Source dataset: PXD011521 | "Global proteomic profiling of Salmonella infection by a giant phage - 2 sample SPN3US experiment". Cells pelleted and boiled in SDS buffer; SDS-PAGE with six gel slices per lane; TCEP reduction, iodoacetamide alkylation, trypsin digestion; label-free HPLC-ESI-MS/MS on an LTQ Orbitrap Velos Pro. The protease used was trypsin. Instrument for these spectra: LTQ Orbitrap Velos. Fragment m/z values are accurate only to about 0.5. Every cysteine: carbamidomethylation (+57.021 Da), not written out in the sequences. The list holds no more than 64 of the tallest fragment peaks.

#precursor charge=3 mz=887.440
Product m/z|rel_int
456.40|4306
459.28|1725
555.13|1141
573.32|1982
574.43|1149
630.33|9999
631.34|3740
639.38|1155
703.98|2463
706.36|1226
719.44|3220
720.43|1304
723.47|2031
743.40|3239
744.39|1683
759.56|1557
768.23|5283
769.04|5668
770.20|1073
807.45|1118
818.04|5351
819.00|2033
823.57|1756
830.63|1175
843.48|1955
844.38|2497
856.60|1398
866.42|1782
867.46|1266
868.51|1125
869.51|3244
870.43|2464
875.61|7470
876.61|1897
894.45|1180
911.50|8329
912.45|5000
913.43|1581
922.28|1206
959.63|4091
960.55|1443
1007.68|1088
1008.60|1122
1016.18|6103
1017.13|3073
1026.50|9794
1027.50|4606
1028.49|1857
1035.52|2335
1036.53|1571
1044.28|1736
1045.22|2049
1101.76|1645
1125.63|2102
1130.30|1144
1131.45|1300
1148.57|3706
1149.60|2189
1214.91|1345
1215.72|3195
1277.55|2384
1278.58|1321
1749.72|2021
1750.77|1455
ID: (ac)-AHDINLTDLLEEEVDPALGNGGLGR, probability 55%
Labelled peaks: y10++ 456.40; y5 459.28; y6 573.32; y7 630.33; y7 M+1 631.34; b11++ 639.38; b12++ 703.98; b6 706.36; y8 743.40; y8 M+1 744.39; b13-H2O++ 759.56; b13++ 768.23; b7 807.45; b14++ 818.04; b15-H2O++ 866.42; b15++ 875.61; y10-NH3 or a8 894.45; y10 911.50; y10 M+1 912.45; b8 922.28; b17++ 959.63; y11-H2O 1008.60; b18++ 1016.18; y11 1026.50; y11 M+1 1027.50; b9 1035.52; b9 M+1 1036.53; b20++ 1101.76; y12 1125.63; b21++ 1130.30; b10 1148.57; b10 M+1 1149.60; b11 1277.55; b11 M+1 1278.58; b15 1749.72; b15 M+1 1750.77